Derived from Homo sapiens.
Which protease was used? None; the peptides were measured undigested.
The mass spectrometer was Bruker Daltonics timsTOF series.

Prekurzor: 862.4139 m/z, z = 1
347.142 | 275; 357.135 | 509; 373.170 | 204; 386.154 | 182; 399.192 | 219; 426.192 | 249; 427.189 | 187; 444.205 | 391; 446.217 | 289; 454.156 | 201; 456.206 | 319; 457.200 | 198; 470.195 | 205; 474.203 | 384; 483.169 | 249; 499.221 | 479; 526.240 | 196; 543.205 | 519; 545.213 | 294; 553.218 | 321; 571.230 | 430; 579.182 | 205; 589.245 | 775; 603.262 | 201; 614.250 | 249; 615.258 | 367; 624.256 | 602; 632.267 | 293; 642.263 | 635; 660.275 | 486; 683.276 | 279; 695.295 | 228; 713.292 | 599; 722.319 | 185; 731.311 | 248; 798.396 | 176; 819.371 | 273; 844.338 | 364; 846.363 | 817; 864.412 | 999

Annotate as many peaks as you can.
  357.135 b4-18
  373.170 int(ASVD)
  456.206 b5-18
  474.203 b5
  571.230 b6-18
  589.245 b6
  642.263 b7-18
  660.275 b7
  713.292 b8-18
  731.311 b8

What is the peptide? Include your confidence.
1) SEASVDAAL	0.90
2) DTLGSEGAL	0.05

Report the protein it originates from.
Rho family-interacting cell polarization regulator 1 (RIPOR1, Q6ZS17), residues 456 to 464.

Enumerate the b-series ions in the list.
b5, b6, b7 and b8.

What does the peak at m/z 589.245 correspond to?
The peak at m/z 589.245 is the ion b6, which here means the first 6 residues (SEASVD), charge 1+.